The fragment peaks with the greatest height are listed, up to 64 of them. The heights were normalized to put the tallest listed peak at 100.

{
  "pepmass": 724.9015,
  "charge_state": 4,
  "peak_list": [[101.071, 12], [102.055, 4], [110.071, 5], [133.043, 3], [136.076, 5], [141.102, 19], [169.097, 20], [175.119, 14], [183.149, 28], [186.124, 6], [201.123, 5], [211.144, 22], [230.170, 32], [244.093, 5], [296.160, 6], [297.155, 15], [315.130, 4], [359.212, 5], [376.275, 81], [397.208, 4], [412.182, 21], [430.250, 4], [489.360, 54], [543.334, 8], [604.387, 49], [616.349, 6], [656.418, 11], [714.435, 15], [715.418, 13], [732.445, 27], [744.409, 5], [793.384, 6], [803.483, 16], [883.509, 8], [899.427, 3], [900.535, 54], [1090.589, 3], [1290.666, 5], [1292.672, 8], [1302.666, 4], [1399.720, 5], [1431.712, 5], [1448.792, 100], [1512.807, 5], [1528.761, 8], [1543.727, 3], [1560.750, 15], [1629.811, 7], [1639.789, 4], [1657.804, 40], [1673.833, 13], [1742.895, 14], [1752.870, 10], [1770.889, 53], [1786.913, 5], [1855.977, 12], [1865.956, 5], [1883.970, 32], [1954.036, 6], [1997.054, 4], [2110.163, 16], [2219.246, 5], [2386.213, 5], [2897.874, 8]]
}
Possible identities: {"LPPTTTC[+57.0215]QQQK[+229.1629]EELLPAQDIK[+229.1629]": "high"}
Modifications: carbamidomethylation on C7, a TMT 6/10/11-plex tag on K11 and a TMT 6/10/11-plex tag on K21 | Chemical formula: C121[13C]8H216N30[15N]2O40S | Mass error: -0.4 ppm | Matched intensity: 76% | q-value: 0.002 | Species: Homo sapiens
Peak labels: {"imm(Q)": 101.071, "imm(E)": 102.055, "imm(C(cam))": 133.043, "int. PA-CO": 141.102, "int. PA": 169.097, "a2": 183.149, "b2": 211.144, "cleaved tag": 230.170, "int. QD": 244.093, "int. PPT": 296.160, "int. PAQ": 297.155, "int. AQD": 315.130, "y1": 376.275, "int. PPTT": 397.208, "int. PAQD": 412.182, "y2": 489.360, "y3": 604.387, "int. K[+229.1629]EE": 616.349, "y4-H2O": 714.435, "y4-NH3": 715.418, "y4": 732.445, "int. QK[+229.1629]EE": 744.409, "y5": 803.483, "y6-NH3": 883.509, "b8": 899.427, "y6": 900.535, "p++": 1448.792, "b11": 1512.807, "a13": 1742.895, "b13-H2O": 1752.870, "b13": 1770.889, "a14": 1855.977, "b14-H2O": 1865.956, "b14": 1883.970, "b15": 1997.054}

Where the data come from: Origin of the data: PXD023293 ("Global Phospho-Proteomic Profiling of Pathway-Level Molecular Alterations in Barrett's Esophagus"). This sample is of Homo sapiens origin. Sample details: material: esophageal biopsy; multiplexed: Barrett's esophagus, paired adjacent normal and non-Barrett's control biopsies. Enzyme used for proteolysis: trypsin. Source instrument: Q Exactive HF-X. Fragments with a clear isotope pattern were recalculated as singly charged ions.